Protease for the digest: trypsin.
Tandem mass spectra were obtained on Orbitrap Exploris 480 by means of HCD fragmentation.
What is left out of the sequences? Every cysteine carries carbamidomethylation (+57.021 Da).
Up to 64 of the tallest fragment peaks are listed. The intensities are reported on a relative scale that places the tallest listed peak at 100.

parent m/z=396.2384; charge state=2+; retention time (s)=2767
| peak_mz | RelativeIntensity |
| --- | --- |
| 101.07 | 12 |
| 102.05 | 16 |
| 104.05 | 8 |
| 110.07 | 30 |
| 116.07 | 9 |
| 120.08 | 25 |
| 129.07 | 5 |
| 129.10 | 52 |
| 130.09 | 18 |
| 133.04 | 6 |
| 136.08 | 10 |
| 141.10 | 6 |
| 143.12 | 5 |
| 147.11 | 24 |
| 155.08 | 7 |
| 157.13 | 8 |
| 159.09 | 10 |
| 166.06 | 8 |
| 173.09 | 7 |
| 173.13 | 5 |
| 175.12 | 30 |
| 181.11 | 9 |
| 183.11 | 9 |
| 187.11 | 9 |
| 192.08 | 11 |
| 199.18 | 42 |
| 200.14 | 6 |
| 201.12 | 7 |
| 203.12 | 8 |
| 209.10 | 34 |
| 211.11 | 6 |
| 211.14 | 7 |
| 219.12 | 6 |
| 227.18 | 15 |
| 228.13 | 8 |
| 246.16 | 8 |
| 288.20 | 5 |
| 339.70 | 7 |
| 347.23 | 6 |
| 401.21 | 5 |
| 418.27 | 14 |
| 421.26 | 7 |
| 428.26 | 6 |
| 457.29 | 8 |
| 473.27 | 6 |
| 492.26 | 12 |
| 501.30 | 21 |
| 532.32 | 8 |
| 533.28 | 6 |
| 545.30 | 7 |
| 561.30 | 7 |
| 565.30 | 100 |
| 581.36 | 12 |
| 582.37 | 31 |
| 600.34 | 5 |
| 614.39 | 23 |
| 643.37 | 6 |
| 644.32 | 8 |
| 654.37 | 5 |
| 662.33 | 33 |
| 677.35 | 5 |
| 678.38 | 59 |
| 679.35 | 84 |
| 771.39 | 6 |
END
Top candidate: ILM(+15.99)ATVK
Confidence: 99%
Modifications: oxidation on M3 | Chemical formula: C35H66N8O10S | Monoisotopic mass: 790.4623 Da | Mass error: -0.0 ppm | Bond coverage: 5 of 6 | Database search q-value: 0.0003 | Residues the ladder does not order: T5-V6
Matched peaks: 104.05 immonium M, 129.10 y1-H2O, 130.09 y1-NH3, 147.11 y1, 199.18 a2, 201.12 y4-NH3++, 227.18 b2, 339.70 y6++, 347.23 y3, 418.27 y4, 501.30 y5-CH4SO, 565.30 y5, 581.36 b6-CH4SO, 614.39 y6-CH4SO, 678.38 y6